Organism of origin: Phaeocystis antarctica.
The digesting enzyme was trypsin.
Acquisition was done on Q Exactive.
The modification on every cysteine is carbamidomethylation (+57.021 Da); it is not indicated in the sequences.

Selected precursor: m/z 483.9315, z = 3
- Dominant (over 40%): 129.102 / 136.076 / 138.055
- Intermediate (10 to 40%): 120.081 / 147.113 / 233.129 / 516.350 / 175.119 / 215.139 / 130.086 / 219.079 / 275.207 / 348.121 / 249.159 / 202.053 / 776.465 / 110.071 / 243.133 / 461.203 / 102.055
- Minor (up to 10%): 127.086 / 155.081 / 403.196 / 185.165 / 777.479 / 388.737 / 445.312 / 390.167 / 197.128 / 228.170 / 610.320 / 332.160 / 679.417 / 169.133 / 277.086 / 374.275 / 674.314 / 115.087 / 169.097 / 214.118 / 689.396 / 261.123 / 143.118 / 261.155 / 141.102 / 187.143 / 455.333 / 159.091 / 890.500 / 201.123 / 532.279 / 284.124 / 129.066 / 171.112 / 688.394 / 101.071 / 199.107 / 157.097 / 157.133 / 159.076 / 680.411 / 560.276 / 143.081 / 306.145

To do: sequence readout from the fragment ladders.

The 3+ precursor at m/z 483.9315 corresponds to a neutral mass of 1448.773 Da.

The y series goes from the C-terminus, and its starting value is water plus a proton (19.018):
y1 147.113: +128.095 = K
y2 275.207: +128.094 = K
y3 374.275: +99.068 = V
y4 445.312: +71.037 = A
y5 516.350: +71.038 = A
y6 679.417: +163.067 = Y
y7 776.465: +97.048 = P
y8 890.500: +114.035 = N
Subtract the last y ion from the whole peptide (MH+): 559.28 = residues not identified by this step

b series | from N-terminus | start H+ (1.007):
b2 219.079: +218.072 = maybe A + M(+15.99), or M + S; order not shown
b3 348.121: +129.042 = E
b4 461.203: +113.082 = L/I
b5 560.276: +99.073 = V
b6 674.314: +114.038 = N

Together the steps give [218.072 Da]ELVNPYAAVKK, with each open stretch written as its mass. Each L may be isoleucine.

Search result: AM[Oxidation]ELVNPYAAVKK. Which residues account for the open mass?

The gap of 218.072 is AM[Oxidation], calculated 218.073.
Calculated mass 1448.770 Da; observed 1448.773 Da.

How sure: 0.99
Annotated peaks: y1 147.11, y2 275.21, y3 374.28, y4 445.31, y5 516.35, y6 679.42, y7 776.47, y7^2 388.74, y8 890.50, b2 219.08, b3 348.12, b4 461.20, b5 560.28, b6 674.31, y1-18 129.10, y1-17 130.09, b2-64 155.08, b3-64 284.12, b6-64 610.32, a5 532.28, int. YAA 306.15, int. PYA 332.16, int. M[Oxidation]EL 390.17, int. PYAA 403.20, E immonium 102.06, Y immonium 136.08